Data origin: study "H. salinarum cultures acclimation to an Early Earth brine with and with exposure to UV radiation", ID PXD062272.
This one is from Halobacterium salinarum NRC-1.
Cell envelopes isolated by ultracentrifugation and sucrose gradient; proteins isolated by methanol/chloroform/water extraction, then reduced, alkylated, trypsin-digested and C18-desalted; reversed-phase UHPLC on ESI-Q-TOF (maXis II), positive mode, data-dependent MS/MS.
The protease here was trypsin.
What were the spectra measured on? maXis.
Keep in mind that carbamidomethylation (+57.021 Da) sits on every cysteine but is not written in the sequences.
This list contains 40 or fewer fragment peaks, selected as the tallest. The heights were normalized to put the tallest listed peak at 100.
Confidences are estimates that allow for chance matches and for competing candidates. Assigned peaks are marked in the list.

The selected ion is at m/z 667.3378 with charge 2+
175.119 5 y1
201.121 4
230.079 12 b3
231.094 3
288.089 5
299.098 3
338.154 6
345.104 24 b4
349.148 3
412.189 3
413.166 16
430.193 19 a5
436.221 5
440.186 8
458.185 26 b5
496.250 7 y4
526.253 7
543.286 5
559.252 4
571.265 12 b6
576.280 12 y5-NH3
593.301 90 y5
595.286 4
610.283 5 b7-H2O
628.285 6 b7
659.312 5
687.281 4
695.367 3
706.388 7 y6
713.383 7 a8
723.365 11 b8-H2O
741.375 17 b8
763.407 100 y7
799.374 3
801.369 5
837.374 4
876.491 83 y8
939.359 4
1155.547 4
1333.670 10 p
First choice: GGDDILGLPGTYR
P(correct): 99%
Modified residues: none | Elemental formula: C58H92N16O20 | Monoisotopic mass: 1332.6674 Da | Precursor mass error: -4.7 ppm | Protein's organism: Halobacterium salinarum | Neutral mass: 1332.661 Da